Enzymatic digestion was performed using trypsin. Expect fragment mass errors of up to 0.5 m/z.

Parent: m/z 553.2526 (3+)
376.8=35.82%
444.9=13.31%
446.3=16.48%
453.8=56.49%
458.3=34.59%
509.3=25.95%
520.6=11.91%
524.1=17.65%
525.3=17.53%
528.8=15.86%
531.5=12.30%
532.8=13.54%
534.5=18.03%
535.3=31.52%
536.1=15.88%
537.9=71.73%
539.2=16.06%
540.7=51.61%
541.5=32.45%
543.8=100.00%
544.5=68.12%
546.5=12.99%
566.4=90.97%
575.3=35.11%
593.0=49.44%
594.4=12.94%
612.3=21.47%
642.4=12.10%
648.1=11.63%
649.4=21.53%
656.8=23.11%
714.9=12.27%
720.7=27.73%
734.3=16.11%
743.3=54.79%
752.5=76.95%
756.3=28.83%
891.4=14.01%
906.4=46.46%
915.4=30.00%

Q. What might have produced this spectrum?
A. HATQSSMYWGYQAK
Confidence: 99%

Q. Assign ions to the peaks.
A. y6(2+) at 376.8; b8-H2O(2+) at 444.9; b8(2+) at 453.8; y7(2+) at 458.3; y4 at 509.3; b9-H2O(2+) at 537.9; y5 at 566.4; b10(2+) at 575.3; b6-H2O at 594.4; b6 at 612.3; b11(2+) at 656.8; b12(2+) at 720.7; b7 at 743.3; y6 at 752.5; b13(2+) at 756.3; b8 at 906.4; y7 at 915.4

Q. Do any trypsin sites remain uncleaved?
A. Missed sites: 0.

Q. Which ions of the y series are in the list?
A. y4, y5, y6 and y7.

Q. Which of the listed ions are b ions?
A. b6, b7, b8, b10, b11, b12 and b13.